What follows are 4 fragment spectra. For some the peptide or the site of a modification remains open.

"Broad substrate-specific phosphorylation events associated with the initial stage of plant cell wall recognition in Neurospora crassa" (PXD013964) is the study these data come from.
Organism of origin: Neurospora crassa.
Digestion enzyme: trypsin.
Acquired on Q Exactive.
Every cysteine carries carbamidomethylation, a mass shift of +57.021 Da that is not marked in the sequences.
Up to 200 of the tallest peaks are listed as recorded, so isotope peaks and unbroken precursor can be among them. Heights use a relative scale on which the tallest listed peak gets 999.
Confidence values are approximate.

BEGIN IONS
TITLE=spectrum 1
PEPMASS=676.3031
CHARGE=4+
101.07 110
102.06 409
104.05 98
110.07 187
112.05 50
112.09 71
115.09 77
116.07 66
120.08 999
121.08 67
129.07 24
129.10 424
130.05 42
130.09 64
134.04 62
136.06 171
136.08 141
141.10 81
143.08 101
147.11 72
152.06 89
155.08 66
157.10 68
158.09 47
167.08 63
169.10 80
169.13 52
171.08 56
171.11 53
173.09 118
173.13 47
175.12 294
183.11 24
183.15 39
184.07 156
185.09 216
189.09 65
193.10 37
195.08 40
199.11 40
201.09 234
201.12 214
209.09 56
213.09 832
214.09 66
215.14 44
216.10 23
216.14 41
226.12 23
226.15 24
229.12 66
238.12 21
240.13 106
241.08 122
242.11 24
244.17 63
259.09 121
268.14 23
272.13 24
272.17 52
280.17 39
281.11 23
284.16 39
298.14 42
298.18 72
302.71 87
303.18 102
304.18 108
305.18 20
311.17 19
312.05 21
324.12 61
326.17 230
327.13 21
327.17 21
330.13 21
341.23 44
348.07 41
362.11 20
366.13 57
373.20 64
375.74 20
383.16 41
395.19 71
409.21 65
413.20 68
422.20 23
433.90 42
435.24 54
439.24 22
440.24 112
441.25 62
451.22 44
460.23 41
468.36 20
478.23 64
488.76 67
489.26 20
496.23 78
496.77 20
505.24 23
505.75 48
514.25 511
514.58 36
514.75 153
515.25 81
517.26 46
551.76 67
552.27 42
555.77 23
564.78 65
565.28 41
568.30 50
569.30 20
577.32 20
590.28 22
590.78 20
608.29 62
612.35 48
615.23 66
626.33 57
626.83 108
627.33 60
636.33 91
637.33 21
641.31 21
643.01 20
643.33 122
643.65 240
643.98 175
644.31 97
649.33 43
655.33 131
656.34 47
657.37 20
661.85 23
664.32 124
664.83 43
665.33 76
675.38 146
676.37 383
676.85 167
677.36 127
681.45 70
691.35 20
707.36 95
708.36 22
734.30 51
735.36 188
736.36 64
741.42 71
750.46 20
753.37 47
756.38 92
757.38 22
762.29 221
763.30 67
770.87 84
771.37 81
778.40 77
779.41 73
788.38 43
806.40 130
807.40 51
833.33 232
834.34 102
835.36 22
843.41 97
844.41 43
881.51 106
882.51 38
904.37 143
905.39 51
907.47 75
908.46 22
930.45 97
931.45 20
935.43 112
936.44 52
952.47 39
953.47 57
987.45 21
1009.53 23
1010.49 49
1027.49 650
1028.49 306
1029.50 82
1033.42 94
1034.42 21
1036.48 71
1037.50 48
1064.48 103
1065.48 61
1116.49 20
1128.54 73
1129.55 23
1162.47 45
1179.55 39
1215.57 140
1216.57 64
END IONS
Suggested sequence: RFS[Phospho]SGFAAEEPDISTPSSTSQHQR, probability 75% / RFSS[Phospho]GFAAEEPDISTPSSTSQHQR, probability 20%
These differ only in where the modification sits.
Explained peaks (first sequence):
- 101.07: immonium Q
- 102.06: immonium E
- 110.07: immonium H
- 112.09: immonium R-NH3
- 115.09: int AA-CO
- 120.08: immonium F
- 121.08: immonium F isotope
- 143.08: int AA
- 157.10: int PS-CO
- 158.09: y1-NH3+
- 167.08: int PS-H2O
- 171.08: int ST-H2O
- 171.11: int TP-CO
- 173.09: int AE-CO
- 173.13: int IS-CO
- 175.12: y1+
- 183.11: int IS-H2O
- 185.09: int PS
- 189.09: int ST
- 199.11: int TP
- 201.09: int AE
- 201.12: int IS
- 213.09: int PD
- 214.09: int PD isotope
- 216.10: int SQ
- 229.12: int DI
- 241.08: int EE-H2O
- 259.09: int EE
- 272.13: int AAE
- 303.18: y2+
- 304.18: b2+
- 305.18: b2+ isotope
- 326.17: int PDI
- 327.17: int PDI isotope
- 330.13: int AEE
- 373.20: b3-H3PO4+
- 413.20: y7-H2O++
- 422.20: y7++
- 440.24: y3+
- 460.23: b4-H3PO4+
- 505.24: y9-H2O++
- 514.25: y9++
- 514.75: y9++ isotope
- 515.25: y9++ 2nd isotope
- 517.26: b5-H3PO4+
- 555.77: y10-H2O++
- 564.78: y10++
- 565.28: y10++ isotope
- 568.30: y4+
- 569.30: y4+ isotope
- 608.29: y11++
- 615.23: b5+
- 655.33: y5+
- 656.34: y5+ isotope
- 664.32: b6-H3PO4+
- 665.33: b6-H3PO4+ isotope
- 734.30: a6+
- 735.36: b7-H3PO4+
- 736.36: b7-H3PO4+ isotope
- 756.38: y6+
- 757.38: y6+ isotope
- 762.29: b6+
- 763.30: b6+ isotope
- 770.87: y14++
- 771.37: y14++ isotope
- 806.40: b8-H3PO4+
- 807.40: b8-H3PO4+ isotope
- 833.33: b7+
- 834.34: b7+ isotope
- 843.41: y7+
- 844.41: y7+ isotope
- 904.37: b8+
- 930.45: y8+
- 931.45: y8+ isotope
- 935.43: y17++
- 1027.49: y9+
- 1028.49: y9+ isotope
- 1029.50: y9+ 2nd isotope
- 1033.42: b9+
- 1034.42: b9+ isotope
- 1064.48: b10-H3PO4+
- 1065.48: b10-H3PO4+ isotope
- 1128.54: y10+
- 1129.55: y10+ isotope
- 1162.47: b10+
- 1215.57: y11+
- 1216.57: y11+ isotope

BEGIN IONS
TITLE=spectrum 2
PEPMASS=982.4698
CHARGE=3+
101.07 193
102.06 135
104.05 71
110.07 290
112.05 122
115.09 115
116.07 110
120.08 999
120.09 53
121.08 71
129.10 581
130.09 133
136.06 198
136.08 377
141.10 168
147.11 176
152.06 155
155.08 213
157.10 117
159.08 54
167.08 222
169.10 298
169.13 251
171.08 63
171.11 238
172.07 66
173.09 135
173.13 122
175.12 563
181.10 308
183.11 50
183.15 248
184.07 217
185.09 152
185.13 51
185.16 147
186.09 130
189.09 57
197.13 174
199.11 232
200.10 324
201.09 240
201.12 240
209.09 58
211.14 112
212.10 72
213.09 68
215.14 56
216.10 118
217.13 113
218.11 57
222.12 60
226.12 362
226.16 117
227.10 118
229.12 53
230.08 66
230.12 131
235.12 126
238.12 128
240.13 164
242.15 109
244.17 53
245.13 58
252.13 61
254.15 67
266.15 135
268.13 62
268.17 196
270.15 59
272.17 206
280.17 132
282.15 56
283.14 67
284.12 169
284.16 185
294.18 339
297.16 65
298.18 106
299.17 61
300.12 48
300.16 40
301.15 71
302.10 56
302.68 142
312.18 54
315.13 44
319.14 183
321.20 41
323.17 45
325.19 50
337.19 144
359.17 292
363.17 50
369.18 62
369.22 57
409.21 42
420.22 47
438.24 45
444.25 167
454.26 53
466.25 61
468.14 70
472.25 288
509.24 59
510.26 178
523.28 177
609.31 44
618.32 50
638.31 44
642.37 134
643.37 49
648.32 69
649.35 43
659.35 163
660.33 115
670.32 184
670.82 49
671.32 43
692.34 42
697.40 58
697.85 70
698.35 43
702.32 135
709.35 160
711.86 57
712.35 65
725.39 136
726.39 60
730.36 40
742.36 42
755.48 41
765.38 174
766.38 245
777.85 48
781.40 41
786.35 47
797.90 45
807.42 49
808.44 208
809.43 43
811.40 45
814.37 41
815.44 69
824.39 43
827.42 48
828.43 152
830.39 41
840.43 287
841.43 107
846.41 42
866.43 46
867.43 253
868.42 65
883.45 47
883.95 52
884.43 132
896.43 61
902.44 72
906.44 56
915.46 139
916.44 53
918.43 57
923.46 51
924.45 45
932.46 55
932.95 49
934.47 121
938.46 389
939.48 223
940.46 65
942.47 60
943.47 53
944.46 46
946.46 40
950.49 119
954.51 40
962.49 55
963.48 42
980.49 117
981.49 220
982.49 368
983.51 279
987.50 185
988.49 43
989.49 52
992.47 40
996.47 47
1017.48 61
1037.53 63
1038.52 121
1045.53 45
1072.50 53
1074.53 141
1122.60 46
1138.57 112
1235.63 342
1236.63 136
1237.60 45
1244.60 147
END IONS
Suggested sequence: SDRIPGVDFSTSPVAT[Phospho]PTVATGAQTDFK, probability 55% / SDRIPGVDFSTS[Phospho]PVATPTVATGAQTDFK, probability 35% / SDRIPGVDFST[Phospho]SPVATPTVATGAQTDFK, probability 5%
These differ only in where the modification sits.
Explained peaks (first sequence):
- 101.07: immonium Q
- 120.08: immonium F
- 121.08: immonium F isotope
- 129.10: y1-H2O+
- 130.09: y1-NH3+
- 147.11: y1+
- 212.10: int ATG-H2O
- 230.12: int ATG
- 254.15: int PGV
- 266.15: int SPV-H2O
- 268.17: int IPG
- 280.17: int PTV-H2O
- 283.14: int AQT-H2O
- 284.16: int SPV
- 294.18: y2+
- 298.18: int PTV
- 301.15: int AQT
- 359.17: b3+
- 369.18: int PGVD
- 409.21: y3+
- 472.25: b4+
- 510.26: y4+
- 609.31: b6-NH3+
- 618.32: y12++
- 638.31: y5+
- 697.40: a7+
- 709.35: y6+
- 725.39: b7+
- 765.38: b15++
- 766.38: y7+
- 840.43: b8+
- 841.43: b8+ isotope
- 867.43: y8+
- 938.46: y9+
- 987.50: b9+
- 1037.53: y10+
- 1074.53: b10+
- 1138.57: y11+
- 1235.63: y12+
- 1236.63: y12+ isotope
- 1244.60: b12-H2O+

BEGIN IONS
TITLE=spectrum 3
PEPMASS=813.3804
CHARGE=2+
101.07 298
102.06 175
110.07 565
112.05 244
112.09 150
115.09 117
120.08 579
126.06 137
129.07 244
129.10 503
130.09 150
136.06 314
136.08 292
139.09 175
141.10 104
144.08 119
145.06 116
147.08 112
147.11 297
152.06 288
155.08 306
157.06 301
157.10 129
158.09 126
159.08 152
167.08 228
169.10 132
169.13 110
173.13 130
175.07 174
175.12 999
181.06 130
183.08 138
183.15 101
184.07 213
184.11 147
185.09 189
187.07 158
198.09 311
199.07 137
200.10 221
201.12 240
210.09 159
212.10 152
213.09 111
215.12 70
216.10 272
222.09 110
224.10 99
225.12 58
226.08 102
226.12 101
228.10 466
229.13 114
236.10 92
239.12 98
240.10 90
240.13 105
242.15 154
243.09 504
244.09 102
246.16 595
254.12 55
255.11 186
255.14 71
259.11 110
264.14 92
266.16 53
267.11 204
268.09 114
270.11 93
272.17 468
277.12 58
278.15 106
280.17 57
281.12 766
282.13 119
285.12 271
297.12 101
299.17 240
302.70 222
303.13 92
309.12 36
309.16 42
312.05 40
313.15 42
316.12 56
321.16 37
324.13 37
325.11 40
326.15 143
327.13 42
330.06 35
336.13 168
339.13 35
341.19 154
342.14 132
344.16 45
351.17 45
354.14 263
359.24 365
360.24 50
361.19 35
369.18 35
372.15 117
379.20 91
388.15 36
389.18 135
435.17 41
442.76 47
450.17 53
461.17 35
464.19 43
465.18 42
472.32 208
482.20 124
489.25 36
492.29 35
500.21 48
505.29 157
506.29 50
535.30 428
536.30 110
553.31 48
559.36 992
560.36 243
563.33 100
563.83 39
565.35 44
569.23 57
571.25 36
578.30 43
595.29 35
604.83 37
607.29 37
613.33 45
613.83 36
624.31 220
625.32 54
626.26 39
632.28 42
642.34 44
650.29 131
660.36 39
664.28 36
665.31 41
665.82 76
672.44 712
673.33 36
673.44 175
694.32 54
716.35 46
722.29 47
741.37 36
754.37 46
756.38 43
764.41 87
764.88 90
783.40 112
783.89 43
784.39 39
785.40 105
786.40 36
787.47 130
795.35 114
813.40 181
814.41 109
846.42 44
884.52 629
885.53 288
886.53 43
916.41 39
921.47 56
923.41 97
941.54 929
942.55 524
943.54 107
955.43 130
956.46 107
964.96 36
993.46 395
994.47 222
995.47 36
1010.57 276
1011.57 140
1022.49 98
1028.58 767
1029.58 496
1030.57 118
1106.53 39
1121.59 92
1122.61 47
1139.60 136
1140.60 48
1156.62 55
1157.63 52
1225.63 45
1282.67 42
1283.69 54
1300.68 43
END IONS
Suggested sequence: SSAGS[Phospho]QSGPDISLLAR, probability 75% / SS[Phospho]AGSQSGPDISLLAR, probability 20%
These differ only in where the modification sits.
Explained peaks (first sequence):
- 101.07: immonium Q
- 112.09: immonium R-NH3
- 147.08: a2+
- 157.06: b2-H2O+
- 158.09: y1-NH3+
- 175.07: b2+
- 175.12: y1+
- 198.09: int SAG-H2O
- 216.10: int SAG
- 228.10: b3-H2O+
- 229.13: y2-NH3+
- 246.16: y2+
- 270.11: int GPD
- 285.12: b4-H2O+
- 303.13: b4+
- 359.24: y3+
- 360.24: y3+ isotope
- 372.15: b5-H3PO4+
- 442.76: y8++
- 472.32: y4+
- 500.21: b6-H3PO4+
- 559.36: y5+
- 560.36: y5+ isotope
- 613.33: y12-H3PO4++
- 613.83: y12-H3PO4++ isotope
- 672.44: y6+
- 673.44: y6+ isotope
- 787.47: y7+
- 884.52: y8+
- 885.53: y8+ isotope
- 886.53: y8+ 2nd isotope
- 941.54: y9+
- 942.55: y9+ isotope
- 1010.57: y10-H2O+
- 1011.57: y10-H2O+ isotope
- 1028.58: y10+
- 1029.58: y10+ isotope
- 1139.60: y11-NH3+
- 1140.60: y11-NH3+ isotope
- 1282.67: y13-H3PO4+

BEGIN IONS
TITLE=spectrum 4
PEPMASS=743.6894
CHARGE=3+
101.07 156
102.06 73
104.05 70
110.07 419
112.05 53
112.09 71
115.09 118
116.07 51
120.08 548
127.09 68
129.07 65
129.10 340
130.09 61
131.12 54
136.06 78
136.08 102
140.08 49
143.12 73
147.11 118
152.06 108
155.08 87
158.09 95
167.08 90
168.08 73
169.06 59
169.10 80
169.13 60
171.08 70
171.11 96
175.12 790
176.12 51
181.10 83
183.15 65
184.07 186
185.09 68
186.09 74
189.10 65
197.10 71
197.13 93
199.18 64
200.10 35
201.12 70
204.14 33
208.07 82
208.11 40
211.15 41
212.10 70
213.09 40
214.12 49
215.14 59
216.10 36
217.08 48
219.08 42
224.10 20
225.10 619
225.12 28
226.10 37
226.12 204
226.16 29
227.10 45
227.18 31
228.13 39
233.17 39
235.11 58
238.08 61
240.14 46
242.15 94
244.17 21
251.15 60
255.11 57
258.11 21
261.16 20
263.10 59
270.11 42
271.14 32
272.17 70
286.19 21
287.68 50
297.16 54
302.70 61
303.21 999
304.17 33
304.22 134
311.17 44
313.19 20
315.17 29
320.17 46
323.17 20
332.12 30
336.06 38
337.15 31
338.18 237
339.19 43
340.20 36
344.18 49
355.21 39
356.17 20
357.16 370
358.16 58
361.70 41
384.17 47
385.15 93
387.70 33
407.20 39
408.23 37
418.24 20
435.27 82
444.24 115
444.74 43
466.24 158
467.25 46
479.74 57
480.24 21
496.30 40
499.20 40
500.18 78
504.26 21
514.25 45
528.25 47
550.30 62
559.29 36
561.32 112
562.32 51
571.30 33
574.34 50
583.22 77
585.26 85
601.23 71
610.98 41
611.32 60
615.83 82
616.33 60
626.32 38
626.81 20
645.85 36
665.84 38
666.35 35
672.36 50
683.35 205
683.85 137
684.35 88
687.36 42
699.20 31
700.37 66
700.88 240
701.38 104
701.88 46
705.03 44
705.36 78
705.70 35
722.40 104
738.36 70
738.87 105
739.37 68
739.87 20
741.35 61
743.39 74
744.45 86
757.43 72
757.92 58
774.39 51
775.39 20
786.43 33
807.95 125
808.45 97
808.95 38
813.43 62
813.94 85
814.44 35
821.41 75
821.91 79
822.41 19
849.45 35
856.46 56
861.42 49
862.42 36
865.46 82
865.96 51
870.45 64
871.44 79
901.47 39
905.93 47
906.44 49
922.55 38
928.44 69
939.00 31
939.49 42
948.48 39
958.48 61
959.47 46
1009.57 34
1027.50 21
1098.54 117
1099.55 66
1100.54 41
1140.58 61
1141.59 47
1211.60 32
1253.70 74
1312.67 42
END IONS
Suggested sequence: QGS[Phospho]FDTLGILTEPTDRDKR, probability 99%
Bond coverage: 14 of 18; Order not fixed by the main ion series: Q1-G2, T11-E12, P13-D15
Explained peaks:
- 101.07: a1+
- 102.06: immonium E
- 112.09: immonium R-NH3
- 120.08: immonium F
- 158.09: a2+
- 168.08: b2-H2O+
- 169.06: b2-NH3+
- 175.12: y1+
- 176.12: y1+ isotope
- 186.09: b2+
- 255.11: b3-H3PO4+
- 286.19: y2-NH3+
- 287.68: y4++
- 303.21: y2+
- 304.22: y2+ isotope
- 336.06: b3-NH3+
- 344.18: int LTE
- 418.24: y3+
- 444.24: y7++
- 444.74: y7++ isotope
- 559.29: y9++
- 574.34: y4+
- 585.26: int PTDRD
- 615.83: y10++
- 616.33: y10++ isotope
- 672.36: y11++
- 699.20: b6-NH3+
- 700.88: y12++
- 701.38: y12++ isotope
- 701.88: y12++ 2nd isotope
- 757.43: y13++
- 757.92: y13++ isotope
- 807.95: y14++
- 808.45: y14++ isotope
- 808.95: y14++ 2nd isotope
- 856.46: y15-H2O++
- 865.46: y15++
- 865.96: y15++ isotope
- 870.45: y7-NH3+
- 939.00: y16++